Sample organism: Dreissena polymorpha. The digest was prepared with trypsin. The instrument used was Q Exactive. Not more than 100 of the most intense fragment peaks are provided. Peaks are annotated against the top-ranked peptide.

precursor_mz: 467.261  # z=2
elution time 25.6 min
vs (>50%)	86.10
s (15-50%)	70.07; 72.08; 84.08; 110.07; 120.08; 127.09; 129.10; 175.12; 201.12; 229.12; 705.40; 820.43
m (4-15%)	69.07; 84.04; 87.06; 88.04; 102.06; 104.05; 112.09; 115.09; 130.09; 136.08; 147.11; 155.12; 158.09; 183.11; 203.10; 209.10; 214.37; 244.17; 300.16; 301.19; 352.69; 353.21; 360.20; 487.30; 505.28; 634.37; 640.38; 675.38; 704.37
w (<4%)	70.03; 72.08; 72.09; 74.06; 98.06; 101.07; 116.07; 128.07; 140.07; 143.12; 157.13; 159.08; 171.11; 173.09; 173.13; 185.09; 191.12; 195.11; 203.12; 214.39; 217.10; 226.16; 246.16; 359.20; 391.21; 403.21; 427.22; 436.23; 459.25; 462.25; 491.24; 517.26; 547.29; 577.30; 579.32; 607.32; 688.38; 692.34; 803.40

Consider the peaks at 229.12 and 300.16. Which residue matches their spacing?
The match is alanine (A): gap 71.04, residue mass 71.04.

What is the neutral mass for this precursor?
932.507 Da = 2 × (m/z − 1.00728).

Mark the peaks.
147.11 -> y1; 244.17 -> y2; 487.30 -> y4; 634.37 -> y5; 705.40 -> y6; 353.21 -> y6++; 820.43 -> y7; 229.12 -> b2; 300.16 -> b3; 129.10 -> y1-H2O; 130.09 -> y1-NH3; 226.16 -> y2-H2O; 688.38 -> y6-NH3; 803.40 -> y7-NH3; 201.12 -> a2; 462.25 -> int AFSR; 70.07 -> P immonium; 84.08 -> K-NH3 immonium; 86.10 -> L/I immonium; 88.04 -> D immonium; 112.09 -> R-NH3 immonium; 120.08 -> F immonium

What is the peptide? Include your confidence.
IDAFSRPK (prob. 99%)

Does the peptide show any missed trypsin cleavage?
No missed cleavages.

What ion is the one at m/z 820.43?
m/z 820.43 is y7: the last 7 residues (DAFSRPK), charge 1+.

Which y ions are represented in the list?
y1, y2, y4, y5, y6 and y7.